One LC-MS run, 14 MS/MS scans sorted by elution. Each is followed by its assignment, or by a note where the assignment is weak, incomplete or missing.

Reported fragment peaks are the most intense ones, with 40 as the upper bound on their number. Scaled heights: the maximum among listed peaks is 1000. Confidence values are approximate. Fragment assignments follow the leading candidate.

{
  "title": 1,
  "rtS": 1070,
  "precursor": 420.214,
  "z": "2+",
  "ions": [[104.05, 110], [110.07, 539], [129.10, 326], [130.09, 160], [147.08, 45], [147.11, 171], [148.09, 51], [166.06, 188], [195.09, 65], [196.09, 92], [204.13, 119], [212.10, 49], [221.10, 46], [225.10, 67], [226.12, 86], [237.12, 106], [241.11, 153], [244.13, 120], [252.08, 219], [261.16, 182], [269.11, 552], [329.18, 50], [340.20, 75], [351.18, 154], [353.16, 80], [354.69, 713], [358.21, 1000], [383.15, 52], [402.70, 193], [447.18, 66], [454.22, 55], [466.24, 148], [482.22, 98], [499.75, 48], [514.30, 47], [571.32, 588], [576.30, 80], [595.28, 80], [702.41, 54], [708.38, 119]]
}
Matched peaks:
m/z 147.11: y1
m/z 204.13: y2
m/z 261.16: y3
m/z 358.21: y4
m/z 514.30: y6
m/z 571.32: y7
m/z 708.38: y8
m/z 354.69: y8 2+
m/z 269.11: b2
m/z 383.15: b4
m/z 482.22: b5
m/z 129.10: y1-H2O
m/z 130.09: y1-NH3
m/z 244.13: y3-NH3
m/z 340.20: y4-H2O
m/z 241.11: a2
m/z 454.22: a5
m/z 195.09: int HG
m/z 212.10: int PGG
m/z 351.18: int HGGV
m/z 104.05: imm(M)
m/z 110.07: imm(H)
Call: MHGGVPGGK
Assignment confidence: 99%
Protein's organism: Homo sapiens
Order taken from the database: none

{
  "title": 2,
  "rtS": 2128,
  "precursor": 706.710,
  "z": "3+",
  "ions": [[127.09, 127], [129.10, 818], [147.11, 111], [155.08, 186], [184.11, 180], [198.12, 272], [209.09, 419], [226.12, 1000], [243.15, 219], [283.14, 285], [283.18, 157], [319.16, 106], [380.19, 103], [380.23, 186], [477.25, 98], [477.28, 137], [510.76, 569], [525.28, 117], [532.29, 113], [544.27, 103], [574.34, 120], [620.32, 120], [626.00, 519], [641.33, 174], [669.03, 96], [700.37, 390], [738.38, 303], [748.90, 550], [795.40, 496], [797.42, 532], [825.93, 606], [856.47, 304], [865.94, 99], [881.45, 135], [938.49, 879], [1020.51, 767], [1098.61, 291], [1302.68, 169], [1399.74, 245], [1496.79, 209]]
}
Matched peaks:
m/z 147.11: y1
m/z 319.16: y3
m/z 544.27: y5
m/z 641.33: y6
m/z 738.38: y7
m/z 795.40: y8
m/z 1020.51: y10
m/z 510.76: y10 2+
m/z 1302.68: y13
m/z 1399.74: y14
m/z 700.37: y14 2+
m/z 1496.79: y15
m/z 748.90: y15 2+
m/z 797.42: y16 2+
m/z 825.93: y17 2+
m/z 938.49: y19 2+
m/z 626.00: y19 3+
m/z 243.15: b2
m/z 525.28: b5
m/z 1098.61: b11
m/z 129.10: y1-H2O
m/z 881.45: y18-NH3 2+
m/z 226.12: b2-NH3
m/z 477.25: b10-NH3 2+
m/z 127.09: int GP-CO
m/z 155.08: int GP
m/z 283.14: int PQG
m/z 283.18: int PGK
m/z 380.19: int PQGP
m/z 380.23: int PPGK
m/z 477.28: int PPPGK
Call: NKPQGPPPPGKPQGPPPQGDK
Assignment confidence: 99%
Order taken from the database: N1-K2, P3-Q4, P9-K11, P12-Q13, P17-Q18, G19-D20

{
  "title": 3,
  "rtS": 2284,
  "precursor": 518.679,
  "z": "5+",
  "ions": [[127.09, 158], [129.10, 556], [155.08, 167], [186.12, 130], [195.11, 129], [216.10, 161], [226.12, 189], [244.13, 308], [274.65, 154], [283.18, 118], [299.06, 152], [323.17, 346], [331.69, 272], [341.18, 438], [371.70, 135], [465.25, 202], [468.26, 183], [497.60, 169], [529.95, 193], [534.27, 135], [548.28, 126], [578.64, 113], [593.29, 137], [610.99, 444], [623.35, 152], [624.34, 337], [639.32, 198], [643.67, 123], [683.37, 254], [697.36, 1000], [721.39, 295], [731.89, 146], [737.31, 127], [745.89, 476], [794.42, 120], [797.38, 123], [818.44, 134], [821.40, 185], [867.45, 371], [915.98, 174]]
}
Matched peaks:
m/z 244.13: y2
m/z 341.18: y3
m/z 867.45: y16 2+
m/z 578.64: y16 3+
m/z 915.98: y17 2+
m/z 610.99: y17 3+
m/z 186.12: b2
m/z 283.18: b3
m/z 468.26: b5
m/z 331.69: b7 2+
m/z 226.12: b5-NH3 2+
m/z 548.28: b6-NH3
m/z 274.65: b6-NH3 2+
m/z 323.17: b7-NH3 2+
m/z 371.70: b8-NH3 2+
m/z 534.27: int PPPQGG
Call: GKPQGPPPPPQGGRPHRPPQGQPPQ
Assignment confidence: 90%
Protein's organism: Homo sapiens
Order taken from the database: G1-K2, Q4-G5, P10-Q22, P24-Q25

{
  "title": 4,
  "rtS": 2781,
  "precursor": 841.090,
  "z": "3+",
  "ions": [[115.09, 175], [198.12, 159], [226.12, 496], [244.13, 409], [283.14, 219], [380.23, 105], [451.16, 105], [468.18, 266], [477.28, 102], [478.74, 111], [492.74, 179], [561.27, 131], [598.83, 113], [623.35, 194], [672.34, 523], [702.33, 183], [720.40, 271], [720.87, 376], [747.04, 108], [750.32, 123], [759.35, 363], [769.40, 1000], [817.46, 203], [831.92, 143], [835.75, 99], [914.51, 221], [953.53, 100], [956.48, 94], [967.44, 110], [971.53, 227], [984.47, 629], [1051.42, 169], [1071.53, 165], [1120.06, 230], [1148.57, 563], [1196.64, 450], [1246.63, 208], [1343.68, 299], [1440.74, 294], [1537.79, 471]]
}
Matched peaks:
m/z 1246.63: y12
m/z 1343.68: y13
m/z 672.34: y13 2+
m/z 1440.74: y14
m/z 720.87: y14 2+
m/z 1537.79: y15
m/z 769.40: y15 2+
m/z 1071.53: y21 2+
m/z 1120.06: y22 2+
m/z 747.04: y22 3+
m/z 1148.57: y23 2+
m/z 226.12: b2
m/z 283.14: b3
m/z 984.47: b10
m/z 492.74: b10 2+
m/z 967.44: b10-NH3
m/z 198.12: a2
m/z 956.48: a10
Call: PQGPPQQGGHPPPPQGRPQGPPQQG
Assignment confidence: 90%
Protein's organism: Homo sapiens
Order taken from the database: P1-Q2, P5-H10, P14-G25

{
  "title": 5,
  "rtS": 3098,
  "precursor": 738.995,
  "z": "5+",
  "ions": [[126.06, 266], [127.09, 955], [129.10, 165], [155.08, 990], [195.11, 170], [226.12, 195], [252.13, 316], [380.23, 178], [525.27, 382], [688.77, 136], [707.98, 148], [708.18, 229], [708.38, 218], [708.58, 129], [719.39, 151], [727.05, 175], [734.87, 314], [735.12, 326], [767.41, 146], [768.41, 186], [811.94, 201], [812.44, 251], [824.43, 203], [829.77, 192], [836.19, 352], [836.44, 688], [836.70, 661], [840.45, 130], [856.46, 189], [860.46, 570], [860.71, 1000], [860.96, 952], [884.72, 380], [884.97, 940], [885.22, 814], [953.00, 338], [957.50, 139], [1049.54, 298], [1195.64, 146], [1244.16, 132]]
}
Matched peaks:
m/z 767.41: y8
m/z 824.43: y9
m/z 1049.54: y11
m/z 525.27: y11 2+
m/z 811.94: y17 2+
m/z 840.45: y18 2+
m/z 953.00: y20 2+
m/z 707.98: y37 5+
m/z 155.08: b2
m/z 252.13: b3
m/z 129.10: y1-H2O
m/z 127.09: a2
m/z 380.23: int PPGK
m/z 708.18: y37 5+ isotope
m/z 708.38: y37 5+ 2nd isotope
m/z 708.58: y37 5+ 3rd isotope
m/z 768.41: y8 isotope
m/z 812.44: y17 2+ isotope
Call: GPPPPPGKPQGPPPQGGNKPQGPPPPGKPQGPPPQGGSK with an M+1 precursor
Assignment confidence: 60%
Not ruled out: anything else (confidence 40%)

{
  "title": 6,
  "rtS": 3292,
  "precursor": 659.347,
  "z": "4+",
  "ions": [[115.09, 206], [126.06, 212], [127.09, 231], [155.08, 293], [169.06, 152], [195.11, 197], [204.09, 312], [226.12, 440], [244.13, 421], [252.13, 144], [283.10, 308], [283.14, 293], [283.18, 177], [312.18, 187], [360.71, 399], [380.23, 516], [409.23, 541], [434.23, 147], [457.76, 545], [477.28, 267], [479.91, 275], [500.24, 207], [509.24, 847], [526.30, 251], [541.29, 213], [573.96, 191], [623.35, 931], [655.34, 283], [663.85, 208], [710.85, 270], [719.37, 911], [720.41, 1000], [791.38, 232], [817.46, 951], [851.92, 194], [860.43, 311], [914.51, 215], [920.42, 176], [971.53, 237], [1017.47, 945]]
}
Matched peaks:
m/z 526.30: y5
m/z 623.35: y6
m/z 312.18: y6 2+
m/z 720.41: y7
m/z 360.71: y7 2+
m/z 817.46: y8
m/z 409.23: y8 2+
m/z 914.51: y9
m/z 457.76: y9 2+
m/z 971.53: y10
m/z 195.11: b2
m/z 252.13: b3
m/z 655.34: b14 2+
m/z 719.37: b15 2+
m/z 710.85: b15-NH3 2+
m/z 127.09: int PG-CO
m/z 155.08: int PG
m/z 226.12: int QP
m/z 283.14: int PGQ
m/z 283.18: int PKG
m/z 380.23: int PKGP
m/z 477.28: int PKGPP
Call: PPGQPKNGGQPPPGQPKGPPPPPGQPK with an M+1 precursor
Assignment confidence: 65%
Not ruled out: PPGQPKN[Deamidated]GGQPPPGQPKGPPPPPGQPK (confidence 10%); PPGQPKNGGQPPPGQ[Deamidated]PKGPPPPPGQPK (confidence 5%); anything else (confidence 20%)

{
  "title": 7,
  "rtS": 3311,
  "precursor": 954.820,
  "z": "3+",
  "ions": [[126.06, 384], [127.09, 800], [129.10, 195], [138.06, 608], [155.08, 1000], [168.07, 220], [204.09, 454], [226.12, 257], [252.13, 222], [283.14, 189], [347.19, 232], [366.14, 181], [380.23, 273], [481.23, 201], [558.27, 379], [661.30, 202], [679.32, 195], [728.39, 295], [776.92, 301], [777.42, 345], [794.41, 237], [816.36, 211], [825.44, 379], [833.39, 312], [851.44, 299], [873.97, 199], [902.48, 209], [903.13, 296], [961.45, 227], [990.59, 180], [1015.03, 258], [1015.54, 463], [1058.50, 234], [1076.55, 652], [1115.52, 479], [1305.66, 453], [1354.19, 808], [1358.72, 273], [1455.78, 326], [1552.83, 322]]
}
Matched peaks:
m/z 794.41: y8
m/z 851.44: y9
m/z 1076.55: y11
m/z 1358.72: y14
m/z 1455.78: y15
m/z 728.39: y15 2+
m/z 1552.83: y16
m/z 776.92: y16 2+
m/z 825.44: y17 2+
m/z 873.97: y18 2+
m/z 902.48: y19 2+
m/z 1015.03: y21 2+
m/z 1305.66: y27 2+
m/z 1354.19: y28 2+
m/z 903.13: y28 3+
m/z 155.08: b2
m/z 252.13: b3
m/z 833.39: b9
m/z 1058.50: b11
m/z 1115.52: b12
m/z 129.10: y1-H2O
m/z 816.36: b9-NH3
m/z 127.09: a2
m/z 226.12: int PQ
m/z 283.14: int PQG
m/z 380.23: int PPGK
m/z 777.42: y16 2+ isotope
m/z 1015.54: y21 2+ isotope
Call: GPPPQGGNQPQGPPPPPGKPQGPPPQGGNK with an M+1 precursor
Assignment confidence: 90%
Order taken from the database: G1-P2, P4-Q9, P10-Q11, P17-K19, P20-Q21, P23-K30

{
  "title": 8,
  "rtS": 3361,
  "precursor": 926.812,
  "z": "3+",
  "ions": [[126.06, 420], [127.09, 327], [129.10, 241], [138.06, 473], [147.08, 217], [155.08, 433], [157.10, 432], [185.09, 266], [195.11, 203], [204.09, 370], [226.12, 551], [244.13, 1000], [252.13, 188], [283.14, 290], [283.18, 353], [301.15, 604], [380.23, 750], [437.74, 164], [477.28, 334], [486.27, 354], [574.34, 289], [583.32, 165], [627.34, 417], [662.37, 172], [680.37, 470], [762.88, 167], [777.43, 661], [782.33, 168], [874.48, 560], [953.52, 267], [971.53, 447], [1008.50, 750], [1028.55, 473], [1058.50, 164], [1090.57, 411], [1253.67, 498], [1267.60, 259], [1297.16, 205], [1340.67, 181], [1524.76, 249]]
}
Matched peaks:
m/z 301.15: y3
m/z 486.27: y5
m/z 583.32: y6
m/z 680.37: y7
m/z 777.43: y8
m/z 874.48: y9
m/z 437.74: y9 2+
m/z 971.53: y10
m/z 1028.55: y11
m/z 1253.67: y13
m/z 627.34: y13 2+
m/z 1297.16: y27 2+
m/z 185.09: b2
m/z 1524.76: b16
m/z 762.88: b16 2+
m/z 283.14: y3-H2O
m/z 157.10: a2
m/z 127.09: int PG-CO
m/z 155.08: int PG
m/z 195.11: int PP
m/z 226.12: int PQ
m/z 252.13: int PPG
m/z 283.18: int PGK
m/z 380.23: int PPGK
m/z 477.28: int PPGKP
m/z 574.34: int PPPPGK
Call: SPPGKPQGPPPQGGNQPQGPPPPPGKPQG with an M+1 precursor
Assignment confidence: 90%
Order taken from the database: S1-P2, P3-Q16, P17-Q18, G25-K26, P27-G29

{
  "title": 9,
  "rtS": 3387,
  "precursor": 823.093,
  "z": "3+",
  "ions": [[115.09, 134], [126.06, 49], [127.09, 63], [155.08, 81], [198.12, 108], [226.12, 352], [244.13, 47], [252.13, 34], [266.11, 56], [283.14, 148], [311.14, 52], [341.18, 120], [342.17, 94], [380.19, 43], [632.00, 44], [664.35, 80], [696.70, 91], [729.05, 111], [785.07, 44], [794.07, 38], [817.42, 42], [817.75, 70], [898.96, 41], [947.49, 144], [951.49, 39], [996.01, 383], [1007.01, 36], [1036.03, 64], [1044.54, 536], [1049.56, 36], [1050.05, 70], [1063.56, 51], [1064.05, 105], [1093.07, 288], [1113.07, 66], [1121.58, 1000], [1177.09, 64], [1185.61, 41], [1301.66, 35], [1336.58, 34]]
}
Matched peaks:
m/z 244.13: y2
m/z 341.18: y3
m/z 1301.66: y12
m/z 898.96: y17 2+
m/z 947.49: y18 2+
m/z 996.01: y19 2+
m/z 1044.54: y20 2+
m/z 1093.07: y21 2+
m/z 729.05: y21 3+
m/z 1121.58: y22 2+
m/z 1185.61: y23 2+
m/z 226.12: b2
m/z 283.14: b3
m/z 380.19: b4
m/z 1064.05: b21 2+
m/z 1036.03: y20-NH3 2+
m/z 1113.07: y22-NH3 2+
m/z 1177.09: y23-NH3 2+
m/z 266.11: b3-NH3
m/z 198.12: a2
m/z 817.42: precursor-NH3 3+
m/z 127.09: int GP-CO
m/z 155.08: int GP
m/z 252.13: int GPP
m/z 817.75: precursor-NH3 3+ isotope
Call: PQGPPPPPQGGRPPRPAQ[Deamidated]GQQPPQ
Assignment confidence: 35%
Not ruled out: PQGPPPPPQGGRPPRPAQGQQ[Deamidated]PPQ (confidence 25%); PQGPPPPPQGGRPPRPAQGQ[Deamidated]QPPQ (confidence 25%); anything else (confidence 15%)
The site of the modification is ambiguous.
Protein's organism: Homo sapiens

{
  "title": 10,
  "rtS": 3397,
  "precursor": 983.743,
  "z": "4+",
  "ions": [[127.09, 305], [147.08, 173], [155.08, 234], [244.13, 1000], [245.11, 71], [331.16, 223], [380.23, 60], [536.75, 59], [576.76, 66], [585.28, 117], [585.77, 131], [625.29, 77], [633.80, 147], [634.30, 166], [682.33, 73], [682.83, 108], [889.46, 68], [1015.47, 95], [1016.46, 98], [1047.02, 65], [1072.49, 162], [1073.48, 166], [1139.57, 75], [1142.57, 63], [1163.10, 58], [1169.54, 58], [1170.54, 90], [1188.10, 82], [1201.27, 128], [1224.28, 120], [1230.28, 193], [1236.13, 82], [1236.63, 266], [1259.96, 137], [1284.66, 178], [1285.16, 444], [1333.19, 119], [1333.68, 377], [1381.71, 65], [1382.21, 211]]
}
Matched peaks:
m/z 147.08: y1
m/z 244.13: y2
m/z 331.16: y3
m/z 1047.02: y21 2+
m/z 1139.57: y23 2+
m/z 1188.10: y24 2+
m/z 1236.63: y25 2+
m/z 1285.16: y26 2+
m/z 1333.68: y27 2+
m/z 889.46: y27 3+
m/z 1382.21: y28 2+
m/z 1259.96: y38 3+
m/z 155.08: b2
m/z 1015.47: b10
m/z 1072.49: b11
m/z 536.75: b11 2+
m/z 1169.54: b12
m/z 585.28: b12 2+
m/z 633.80: b13 2+
m/z 682.33: b14 2+
m/z 1201.27: b37 3+
m/z 1230.28: b38 3+
m/z 576.76: b12-NH3 2+
m/z 625.29: b13-NH3 2+
m/z 127.09: a2
m/z 380.23: int PPGK
m/z 682.83: b14 2+ isotope
m/z 1016.46: b10 isotope
Call: GPPQQGGHQQGPPPPPPGKPQGPPPQGGRPQ[Deamidated]GPPQGQSPQ
Assignment confidence: 30%
Not ruled out: GPPQQGGHQQGPPPPPPGKPQGPPPQGGRPQGPPQ[Deamidated]GQSPQ (confidence 25%); GPPQQGGHQQGPPPPPPGKPQGPPPQGGRPQGPPQGQ[Deamidated]SPQ (confidence 25%); GPPQQGGHQQGPPPPPPGKPQ[Deamidated]GPPPQGGRPQGPPQGQSPQ (confidence 5%); anything else (confidence 15%)
The site of the modification is ambiguous.
Protein's organism: Homo sapiens

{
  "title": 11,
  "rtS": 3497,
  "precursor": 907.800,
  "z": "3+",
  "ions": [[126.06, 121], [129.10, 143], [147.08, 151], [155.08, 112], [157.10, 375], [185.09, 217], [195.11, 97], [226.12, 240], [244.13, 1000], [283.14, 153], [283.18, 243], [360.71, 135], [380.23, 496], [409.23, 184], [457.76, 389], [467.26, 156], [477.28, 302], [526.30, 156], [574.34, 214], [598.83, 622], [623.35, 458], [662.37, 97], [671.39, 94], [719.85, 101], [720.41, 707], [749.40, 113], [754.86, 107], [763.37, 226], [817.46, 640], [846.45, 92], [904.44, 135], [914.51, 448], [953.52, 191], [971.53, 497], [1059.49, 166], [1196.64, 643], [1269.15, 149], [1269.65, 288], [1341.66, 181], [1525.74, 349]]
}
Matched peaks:
m/z 147.08: y1
m/z 244.13: y2
m/z 526.30: y5
m/z 623.35: y6
m/z 720.41: y7
m/z 360.71: y7 2+
m/z 817.46: y8
m/z 409.23: y8 2+
m/z 914.51: y9
m/z 457.76: y9 2+
m/z 971.53: y10
m/z 1196.64: y12
m/z 598.83: y12 2+
m/z 1269.15: y26 2+
m/z 185.09: b2
m/z 467.26: b5
m/z 749.40: b8
m/z 846.45: b9
m/z 1525.74: b16
m/z 763.37: b16 2+
m/z 904.44: b19 2+
m/z 226.12: y2-H2O
m/z 754.86: b16-NH3 2+
m/z 157.10: a2
m/z 155.08: int PG
m/z 195.11: int PP
m/z 283.14: int PQG
m/z 283.18: int PGK
m/z 380.23: int PPGK
m/z 477.28: int PPGKP
m/z 574.34: int PPPPGK
m/z 1269.65: y26 2+ isotope
Call: SPPGKPQGPPPQGGNQ[Deamidated]PQGPPPPPGKPQ
Assignment confidence: 35%
Not ruled out: SPPGKPQGPPPQGGN[Deamidated]QPQGPPPPPGKPQ (confidence 30%); SPPGKPQGPPPQ[Deamidated]GGNQPQGPPPPPGKPQ (confidence 25%)
The site of the modification is ambiguous.

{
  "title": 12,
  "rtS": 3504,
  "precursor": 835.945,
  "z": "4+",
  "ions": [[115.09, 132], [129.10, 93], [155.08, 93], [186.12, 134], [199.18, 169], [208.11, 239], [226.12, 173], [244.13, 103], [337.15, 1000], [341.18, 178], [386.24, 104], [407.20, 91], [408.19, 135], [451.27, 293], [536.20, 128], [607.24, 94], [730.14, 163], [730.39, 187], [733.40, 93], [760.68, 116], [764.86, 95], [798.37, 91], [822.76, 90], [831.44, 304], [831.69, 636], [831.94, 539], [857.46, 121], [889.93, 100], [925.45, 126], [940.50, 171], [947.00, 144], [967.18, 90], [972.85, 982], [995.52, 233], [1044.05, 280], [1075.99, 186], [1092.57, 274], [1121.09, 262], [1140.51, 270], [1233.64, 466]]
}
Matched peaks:
m/z 244.13: y2
m/z 341.18: y3
m/z 947.00: y18 2+
m/z 995.52: y19 2+
m/z 1044.05: y20 2+
m/z 1092.57: y21 2+
m/z 1121.09: y22 2+
m/z 1233.64: y24 2+
m/z 822.76: y24 3+
m/z 940.50: y28 3+
m/z 972.85: y29 3+
m/z 226.12: b2
m/z 208.11: b2-H2O
m/z 337.15: b3-NH3
m/z 407.20: b4-H2O
m/z 408.19: b4-NH3
m/z 857.46: b9-H2O
m/z 831.44: precursor-H2O 4+
m/z 831.69: precursor-NH3 4+
m/z 155.08: int GP
m/z 186.12: int GK
m/z 451.27: int PPAGK
m/z 831.94: precursor-NH3 4+ isotope
Call: QPQAPPAGKPQGPPPPPQGGRPPRPAQGQQPPQ
Assignment confidence: 90%
Protein's organism: Homo sapiens
Order taken from the database: Q1-P2, Q3-A4, P6-K9, P10-Q11, P16-Q30, P32-Q33

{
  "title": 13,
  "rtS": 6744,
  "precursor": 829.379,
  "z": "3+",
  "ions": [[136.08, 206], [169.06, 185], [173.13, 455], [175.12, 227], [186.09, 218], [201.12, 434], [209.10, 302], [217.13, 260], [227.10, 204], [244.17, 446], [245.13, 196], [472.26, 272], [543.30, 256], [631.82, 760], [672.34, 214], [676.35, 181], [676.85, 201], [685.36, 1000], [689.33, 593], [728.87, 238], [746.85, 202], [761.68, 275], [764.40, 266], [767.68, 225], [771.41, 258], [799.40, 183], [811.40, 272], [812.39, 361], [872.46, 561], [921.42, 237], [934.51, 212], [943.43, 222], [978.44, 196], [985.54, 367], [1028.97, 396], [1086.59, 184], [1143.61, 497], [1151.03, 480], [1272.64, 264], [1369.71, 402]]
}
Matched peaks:
m/z 175.12: y1
m/z 631.82: y12 2+
m/z 689.33: y13 2+
m/z 746.85: y14 2+
m/z 921.42: y16 2+
m/z 978.44: y17 2+
m/z 1028.97: y18 2+
m/z 1151.03: y20 2+
m/z 767.68: y20 3+
m/z 186.09: b2
m/z 169.06: b2-NH3
m/z 136.08: imm(Y)
Call: GQPFTNWYDN[Deamidated]GSNQVAFGRGNR
Assignment confidence: 90%
Order taken from the database: G1-Q2, P3-F4, W7-Y8, G11-N21

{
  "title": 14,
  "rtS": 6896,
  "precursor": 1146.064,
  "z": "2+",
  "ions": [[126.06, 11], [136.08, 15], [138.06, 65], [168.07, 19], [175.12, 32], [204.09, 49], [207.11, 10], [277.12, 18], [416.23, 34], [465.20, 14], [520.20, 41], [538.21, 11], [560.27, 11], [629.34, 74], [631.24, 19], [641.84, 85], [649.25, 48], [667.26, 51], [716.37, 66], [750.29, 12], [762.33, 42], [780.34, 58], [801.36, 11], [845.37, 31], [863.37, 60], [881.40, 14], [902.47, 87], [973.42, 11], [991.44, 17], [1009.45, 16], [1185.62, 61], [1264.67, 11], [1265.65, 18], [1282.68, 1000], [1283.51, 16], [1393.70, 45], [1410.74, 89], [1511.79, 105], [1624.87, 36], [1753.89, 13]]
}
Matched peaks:
m/z 175.12: y1
m/z 629.34: y6
m/z 716.37: y7
m/z 902.47: y9
m/z 1185.62: y12
m/z 1282.68: y13
m/z 641.84: y13 2+
m/z 1410.74: y14
m/z 1511.79: y15
m/z 1624.87: y16
m/z 538.21: b5
m/z 667.26: b6
m/z 780.34: b7
m/z 881.40: b8
m/z 1009.45: b9
m/z 1264.67: y13-H2O
m/z 1265.65: y13-NH3
m/z 1393.70: y14-NH3
m/z 520.20: b5-H2O
m/z 649.25: b6-H2O
m/z 762.33: b7-H2O
m/z 863.37: b8-H2O
m/z 991.44: b9-H2O
m/z 136.08: imm(Y)
Call: SEASYELTQPPSVSVSPGQTAR
Assignment confidence: 90%
Order taken from the database: S1-Y5, P11-V13, S14-V15, P17-A21

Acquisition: Origin (species): Homo sapiens. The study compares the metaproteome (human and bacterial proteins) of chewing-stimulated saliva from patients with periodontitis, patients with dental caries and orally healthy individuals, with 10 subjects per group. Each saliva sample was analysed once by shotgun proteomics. Conditions of this sample: material: stimulated saliva; extract: LysC and trypsin digest; method: nano-LC C18 reversed phase, Q Exactive HF, top12 DDA HCD. The technique used to fragment the peptides was HCD.